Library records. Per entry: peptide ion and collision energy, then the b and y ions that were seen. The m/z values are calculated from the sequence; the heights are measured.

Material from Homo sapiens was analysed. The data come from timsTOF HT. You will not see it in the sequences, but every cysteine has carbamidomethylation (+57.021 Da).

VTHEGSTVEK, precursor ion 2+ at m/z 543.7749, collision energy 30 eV
749.368 999 y7
620.325 761 y6
886.427 543 y8
338.182 521 b3
712.326 361 b7
524.246 324 b5
611.278 298 b6
811.394 275 b8
276.155 264 y2
476.271 240 y4
467.225 223 b4
987.474 220 y9
563.304 181 y5
375.224 146 y3
940.437 135 b9

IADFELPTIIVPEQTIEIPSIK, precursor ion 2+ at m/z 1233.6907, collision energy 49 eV
689.350 999 b6
1000.535 451 b9
444.282 417 y4
1212.688 333 b11
576.266 324 b5
1254.694 202 y11
1353.762 183 y12
1113.619 167 b10
447.224 148 b4
300.155 115 b3
686.408 100 y6
1466.846 95 y13
799.492 85 y7
786.403 76 b7
887.451 68 b8
1579.931 68 y14
557.366 59 y5
900.540 50 y8
1438.783 49 b13
1157.641 41 y10
1028.599 34 y9
1309.740 30 b12

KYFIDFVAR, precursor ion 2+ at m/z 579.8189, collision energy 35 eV
867.472 999 y7
1030.536 488 y8
607.320 86 y5
492.293 82 y4
720.404 77 y6
345.224 40 y3
246.156 34 y2
292.166 27 b2
667.345 18 b5
814.413 17 b6
913.482 9 b7
552.318 7 b4
984.519 7 b8
439.234 5 b3

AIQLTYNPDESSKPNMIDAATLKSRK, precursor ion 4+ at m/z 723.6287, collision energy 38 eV
874.547 999 y8
366.740 794 y6++
724.357 765 b13++
1233.618 681 y22++
1044.541 663 y19++
426.271 616 b4
518.341 598 y4
722.901 588 y13++
1101.563 560 y20++
527.319 523 b5
313.187 495 b3
732.473 476 y6
1444.794 373 y13
803.510 327 y7
996.015 290 y18++

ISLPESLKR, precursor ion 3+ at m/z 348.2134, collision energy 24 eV
365.216 999 y6++
729.425 842 y6
503.330 813 y4
632.373 392 y5
416.298 323 y3

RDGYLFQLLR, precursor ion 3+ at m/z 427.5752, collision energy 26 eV
401.287 999 y3
605.304 944 b5
529.346 807 y4
492.220 739 b4
676.414 712 y5

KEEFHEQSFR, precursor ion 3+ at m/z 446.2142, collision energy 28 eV
604.770 999 y9++
537.278 934 y4
475.728 786 y7++
322.187 647 y2
803.379 631 y6
409.219 614 y3
464.712 598 b7++
950.448 393 y7
402.193 377 y6++
666.321 360 y5
671.315 287 b5

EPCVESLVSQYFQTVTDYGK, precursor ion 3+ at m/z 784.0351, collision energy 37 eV
783.388 999 y7
911.447 635 y8
583.272 566 y5
1058.515 507 y9
815.360 462 b7
367.198 361 y3
718.838 343 y12++
486.202 339 b4
482.225 319 y4
702.276 272 b6
682.341 236 y6
914.429 227 b8
204.134 222 y2
456.227 218 y8++
611.293 202 y10++
1129.519 184 b10
675.322 175 y11++
529.761 171 y9++
1221.579 144 y10
1436.669 139 y12
615.244 130 b5
341.674 108 y6++
1001.461 108 b9
387.133 103 b3
1292.583 92 b11
1349.637 88 y11
768.372 79 y13++
868.430 74 y15++
982.486 67 y17++

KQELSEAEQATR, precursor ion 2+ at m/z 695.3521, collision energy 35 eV
891.417 999 y8
1004.501 612 y9
1133.543 607 y10
347.204 579 y3
386.203 531 b3
804.385 511 y7
604.305 483 y5
1261.602 416 y11
499.287 411 b4
257.161 401 b2
475.262 349 y4
675.342 339 y6
786.399 320 b7
715.362 315 b6
1215.585 258 b11
915.442 253 b8
586.320 239 b5
1114.537 186 b10
1043.500 129 b9